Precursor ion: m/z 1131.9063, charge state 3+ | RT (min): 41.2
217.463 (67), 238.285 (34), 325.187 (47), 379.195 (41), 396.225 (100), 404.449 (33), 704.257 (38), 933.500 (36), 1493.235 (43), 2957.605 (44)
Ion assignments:
396.225	b4
325.187	b3
379.195	b4-NH3
Candidates: {"NPLAIPDEYVQAIILC[Carbamidomethyl]NAHLAAQTC[Carbamidomethyl]SVHFK": "60%", "other": "40%"}

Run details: The sample was sourced from Anncaliia algerae. The proteins had been digested by trypsin. Spectra from Q Exactive HF, fragmentation method HCD.